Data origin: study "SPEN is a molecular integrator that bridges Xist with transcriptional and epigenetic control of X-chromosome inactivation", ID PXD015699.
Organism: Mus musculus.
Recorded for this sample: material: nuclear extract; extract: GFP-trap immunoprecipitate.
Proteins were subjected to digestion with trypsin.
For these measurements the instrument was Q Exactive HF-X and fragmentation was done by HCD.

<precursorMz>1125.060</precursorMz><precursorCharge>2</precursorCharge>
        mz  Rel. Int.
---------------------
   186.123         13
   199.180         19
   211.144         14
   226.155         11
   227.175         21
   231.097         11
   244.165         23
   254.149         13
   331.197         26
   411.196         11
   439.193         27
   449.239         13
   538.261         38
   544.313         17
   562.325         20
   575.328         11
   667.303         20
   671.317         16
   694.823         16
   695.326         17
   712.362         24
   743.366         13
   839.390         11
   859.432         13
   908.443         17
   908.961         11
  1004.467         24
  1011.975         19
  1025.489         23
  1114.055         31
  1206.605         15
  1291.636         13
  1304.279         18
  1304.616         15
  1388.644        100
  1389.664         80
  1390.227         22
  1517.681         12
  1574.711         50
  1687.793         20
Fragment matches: 538.261: y4 | 667.303: y5 +E | 1025.489: y9 | 1388.644: y12 +PHE | 694.823: y12^2 | 1517.681: y13 +E | 1574.711: y14 +G | 1687.793: y15 +L | 1011.975: y18^2 +YTA | 227.175: b2 +II | 562.325: b5 +YTA | 544.313: b5-18 | 1206.605: b11-18 | 199.180: a2 | 449.239: internal IYTA | 695.326: y12^2 iso1
Proposed sequence: IIYTALGEPHEGSTLESFRE [fairly confident, 90%]
Elemental formula: C100H153N25O34
Monoisotopic mass: 2248.1012 Da
Explained intensity: 47%
Backbone bonds with an ion: 8 of 19
Species: Mus musculus
Observed mass: 2248.105 Da
Residues whose order the peaks leave open: Y3-A5, P9-E11, G12-L15, S17-E20